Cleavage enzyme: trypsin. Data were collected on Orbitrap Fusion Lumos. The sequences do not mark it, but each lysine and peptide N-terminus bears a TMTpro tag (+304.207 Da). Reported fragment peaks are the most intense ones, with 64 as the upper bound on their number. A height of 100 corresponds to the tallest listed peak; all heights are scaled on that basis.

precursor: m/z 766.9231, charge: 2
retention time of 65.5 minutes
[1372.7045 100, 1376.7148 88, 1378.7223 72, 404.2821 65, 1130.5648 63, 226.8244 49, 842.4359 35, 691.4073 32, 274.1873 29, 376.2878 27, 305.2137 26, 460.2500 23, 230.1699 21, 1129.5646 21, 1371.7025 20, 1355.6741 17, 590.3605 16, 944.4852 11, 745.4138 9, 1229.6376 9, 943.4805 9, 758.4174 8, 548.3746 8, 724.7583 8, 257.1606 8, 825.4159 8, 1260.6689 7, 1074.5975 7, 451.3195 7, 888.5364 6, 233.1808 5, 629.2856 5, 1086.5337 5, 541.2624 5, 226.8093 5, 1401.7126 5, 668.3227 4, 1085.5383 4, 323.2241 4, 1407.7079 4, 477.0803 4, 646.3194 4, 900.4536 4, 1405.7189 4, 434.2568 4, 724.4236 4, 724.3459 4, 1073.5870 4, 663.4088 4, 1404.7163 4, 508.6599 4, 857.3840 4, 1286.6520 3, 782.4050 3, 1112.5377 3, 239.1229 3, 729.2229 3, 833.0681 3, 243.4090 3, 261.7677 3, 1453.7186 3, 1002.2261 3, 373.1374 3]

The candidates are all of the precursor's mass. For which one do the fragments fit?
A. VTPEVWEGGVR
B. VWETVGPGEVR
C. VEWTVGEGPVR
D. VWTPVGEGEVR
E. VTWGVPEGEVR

Candidate D. b and y ions that find a matching peak: 3 for A, 7 for B, 3 for C, 10 for D and 7 for E.

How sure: 99%
Peaks accounted for: y2 274.1873, y4 460.2500, y6 646.3194, y8 842.4359, y9 943.4805, y10 1129.5646, b1 404.2821, b2 590.3605, b3 691.4073, b7 1073.5870, y2-NH3 257.1606, y6-NH3 629.2856, y8-NH3 825.4159, y10-NH3 1112.5377, a1 376.2878, a3 663.4088, internal GEGE 373.1374, intact tag 305.2137